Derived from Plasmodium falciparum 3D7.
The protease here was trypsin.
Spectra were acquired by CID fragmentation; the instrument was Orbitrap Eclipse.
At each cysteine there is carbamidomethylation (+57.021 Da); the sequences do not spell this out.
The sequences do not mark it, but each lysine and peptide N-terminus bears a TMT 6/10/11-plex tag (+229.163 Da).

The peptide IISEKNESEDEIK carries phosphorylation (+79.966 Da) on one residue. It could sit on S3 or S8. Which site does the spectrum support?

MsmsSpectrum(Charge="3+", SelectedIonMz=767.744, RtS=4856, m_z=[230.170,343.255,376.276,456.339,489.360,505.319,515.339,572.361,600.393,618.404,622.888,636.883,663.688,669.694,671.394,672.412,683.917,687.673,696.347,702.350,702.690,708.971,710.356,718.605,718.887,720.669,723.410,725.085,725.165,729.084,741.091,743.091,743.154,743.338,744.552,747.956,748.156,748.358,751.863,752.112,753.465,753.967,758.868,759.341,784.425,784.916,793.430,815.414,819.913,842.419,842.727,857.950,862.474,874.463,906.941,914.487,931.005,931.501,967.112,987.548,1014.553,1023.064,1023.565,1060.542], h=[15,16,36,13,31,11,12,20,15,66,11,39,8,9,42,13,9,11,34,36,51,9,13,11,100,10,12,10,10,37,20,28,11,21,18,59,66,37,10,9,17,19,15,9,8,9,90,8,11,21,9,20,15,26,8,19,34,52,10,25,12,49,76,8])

The modification sits at S8, so the peptide is IISEKNES[Phospho]EDEIK. S8 fits b6²⁺ at 572.361, b7²⁺ at 636.883 and b4 at 672.412; the alternative, S3, fails to.

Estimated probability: 0.99
Interpreted peaks:
376.276,y1
489.360,y2
618.404,y3
862.474,y5
815.414,y9²⁺
343.255,b1
456.339,b2
672.412,b4
515.339,b5²⁺
572.361,b6²⁺
636.883,b7²⁺
842.419,b10²⁺
906.941,b11²⁺
600.393,y3-H2O
931.501,y6-H3PO4
1060.542,y7-H3PO4
874.463,y11-H3PO4²⁺
931.005,y12-H3PO4²⁺
671.394,b8-H3PO4²⁺
793.430,b10-H3PO4²⁺
857.950,b11-H3PO4²⁺
914.487,b12-H3PO4²⁺
230.170,cleaved tag